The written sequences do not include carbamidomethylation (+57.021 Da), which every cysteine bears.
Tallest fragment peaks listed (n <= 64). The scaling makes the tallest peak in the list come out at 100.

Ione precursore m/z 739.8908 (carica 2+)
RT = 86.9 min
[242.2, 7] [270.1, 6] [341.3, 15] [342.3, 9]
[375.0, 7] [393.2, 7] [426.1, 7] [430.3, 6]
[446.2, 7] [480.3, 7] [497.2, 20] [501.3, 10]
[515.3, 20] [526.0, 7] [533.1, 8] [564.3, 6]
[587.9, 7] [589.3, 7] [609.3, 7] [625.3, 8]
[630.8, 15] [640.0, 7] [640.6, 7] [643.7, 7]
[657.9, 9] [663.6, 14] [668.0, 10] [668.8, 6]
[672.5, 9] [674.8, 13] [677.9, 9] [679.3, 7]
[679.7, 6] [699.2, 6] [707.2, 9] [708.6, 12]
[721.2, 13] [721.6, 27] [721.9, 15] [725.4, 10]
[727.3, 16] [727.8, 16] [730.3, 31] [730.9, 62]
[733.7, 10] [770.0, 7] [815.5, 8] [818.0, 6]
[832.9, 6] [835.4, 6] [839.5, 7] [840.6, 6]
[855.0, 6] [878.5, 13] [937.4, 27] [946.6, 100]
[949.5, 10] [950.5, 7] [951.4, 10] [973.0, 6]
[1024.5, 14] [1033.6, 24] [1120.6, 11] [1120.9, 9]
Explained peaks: 564.3 is y4, 679.3 is y5 +D, 946.6 is y8 +PAV, 1033.6 is y9 +S, 1120.6 is y10 +S, 640.0 is y12^2+ +SA, 446.2 is b5, 533.1 is b6 +S, 341.3 is b4-H2O, 515.3 is b6-H2O, 730.9 is precursor-H2O^2+
Sequence: LSSASSPAVDYLLR
Conf.: strong
Lower-ranked matches: none close
Mods: none
Elemental formula: C65H107N17O22
Mass error: -7.2 ppm
Matched intensity: 33%
Backbone bonds with an ion: 6 of 13
Source protein: RING-type E3 ubiquitin transferase (AB1Y20_010945, A0AB34IS57)
Residues: 77-90
Observed mass: 1477.767 Da

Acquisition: The sample material stems from Prymnesium parvum. Experimental condition: strain: 12B1; material: lyophilized cell pellet; extract: tryptic peptides (urea/SDS lysate). Cleavage enzyme: trypsin. Instrument used: Orbitrap Fusion. Fragmentation used: CID. The fragment scans are low resolution (about ±0.5 m/z).